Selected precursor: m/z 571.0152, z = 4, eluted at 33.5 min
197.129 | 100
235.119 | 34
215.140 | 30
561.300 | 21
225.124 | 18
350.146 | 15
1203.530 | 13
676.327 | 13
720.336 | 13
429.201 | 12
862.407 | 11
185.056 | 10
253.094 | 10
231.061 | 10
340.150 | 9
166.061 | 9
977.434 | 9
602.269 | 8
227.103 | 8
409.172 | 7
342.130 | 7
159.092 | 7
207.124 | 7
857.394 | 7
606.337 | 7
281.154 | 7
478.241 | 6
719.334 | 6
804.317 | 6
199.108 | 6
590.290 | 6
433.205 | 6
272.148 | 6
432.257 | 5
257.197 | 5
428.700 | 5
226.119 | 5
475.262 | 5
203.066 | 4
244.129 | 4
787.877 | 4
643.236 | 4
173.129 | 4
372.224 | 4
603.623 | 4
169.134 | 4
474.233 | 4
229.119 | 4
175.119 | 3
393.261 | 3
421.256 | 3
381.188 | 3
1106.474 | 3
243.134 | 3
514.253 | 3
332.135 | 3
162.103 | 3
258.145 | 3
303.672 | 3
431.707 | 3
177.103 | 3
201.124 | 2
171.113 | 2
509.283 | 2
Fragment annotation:
y3: 432.257
y4: 561.300
y4(2+): 281.154
y5: 676.327
y6: 862.407
y6(2+): 431.707
y7: 977.434
y8: 1106.474
y9: 1203.530
y9(2+): 602.269
y12(2+): 787.877
y14(3+): 603.623
b2: 243.134
y2-H2O: 258.145
y4-H2O(2+): 272.148
b2-H2O: 225.124
b3-H2O: 340.150
b7-H2O: 804.317
a2: 215.140
PED internal: 342.130
DPH internal: 350.146
DKK internal: 372.224
HDK internal: 381.188
PHDK internal: 478.241
HDKK internal: 509.283
PHDKK internal: 606.337
PEDWD internal: 643.236
immonium W: 159.092
Match: EIDDPHDKKPEDWDEREK
Conf.: confident, 99%
Also possible: none
Mods: none; Elemental formula: C97H145N27O37; Monoisotopic mass: 2280.0295 Da; Explained intensity: 42%; Bonds covered: 10 of 17; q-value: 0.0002
Likely co-fragmented peptide: LGIHEDSVNR (2+, m/z 570.29): b2 171.113, y1 175.119, b4 421.256, y4 475.262, y5 590.290, y6 719.334

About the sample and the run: The digestion used trypsin. Instrument used: Q Exactive.